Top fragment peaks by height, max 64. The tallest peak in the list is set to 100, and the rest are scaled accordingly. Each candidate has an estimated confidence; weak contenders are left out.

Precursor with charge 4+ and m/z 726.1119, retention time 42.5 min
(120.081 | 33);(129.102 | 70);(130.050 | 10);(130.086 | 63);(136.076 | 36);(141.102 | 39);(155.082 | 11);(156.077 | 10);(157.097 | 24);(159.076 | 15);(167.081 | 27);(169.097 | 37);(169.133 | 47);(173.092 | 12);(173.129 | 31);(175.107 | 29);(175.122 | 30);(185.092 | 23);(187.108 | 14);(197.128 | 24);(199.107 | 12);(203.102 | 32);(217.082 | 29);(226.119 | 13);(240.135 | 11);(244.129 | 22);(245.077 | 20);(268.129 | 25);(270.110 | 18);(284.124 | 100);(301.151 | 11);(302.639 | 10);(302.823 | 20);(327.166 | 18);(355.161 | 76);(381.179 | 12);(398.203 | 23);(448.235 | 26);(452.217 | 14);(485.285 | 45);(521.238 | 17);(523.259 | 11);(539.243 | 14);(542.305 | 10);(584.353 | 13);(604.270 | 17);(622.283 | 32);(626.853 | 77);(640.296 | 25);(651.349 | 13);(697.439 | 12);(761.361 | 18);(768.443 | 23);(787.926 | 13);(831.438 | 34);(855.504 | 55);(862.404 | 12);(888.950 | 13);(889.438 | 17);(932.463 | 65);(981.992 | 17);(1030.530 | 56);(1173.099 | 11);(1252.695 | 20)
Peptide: TTPADAPSTPVSDSSLVRKETPSEAMAR
Match confidence: strong, 90%
Modifications: none
Elemental formula: C120H201N35O46S
Calculated monoisotopic mass: 2900.4186 Da
Source protein: NADH dehydrogenase [ubiquinone] iron-sulfur protein 4, mitochondrial (ALT_4337, A0AAN5YRP0)
Precursor neutral mass: 2900.418 Da
Fragment assignments:
m/z 175.107: a2
m/z 175.122: y1
m/z 185.092: b2-H2O
m/z 203.102: b2
m/z 284.124: int(PAD)
m/z 355.161: int(PADA)
m/z 381.179: y7++
m/z 448.235: y4
m/z 452.217: int(PADAP)
m/z 539.243: b6-H2O
m/z 761.361: y7
m/z 787.926: y14++
m/z 831.438: y15++
m/z 862.404: y8
m/z 888.950: y16++
m/z 932.463: y17++
m/z 981.992: y18++
m/z 1030.530: y19++
m/z 1173.099: y22++

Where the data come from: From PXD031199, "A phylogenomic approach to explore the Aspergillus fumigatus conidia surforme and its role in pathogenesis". Experimental condition: material: conidial surface peptides (trypsin shaving); medium: potato dextrose agar. The proteins had been digested by trypsin. Instrument | Q Exactive HF.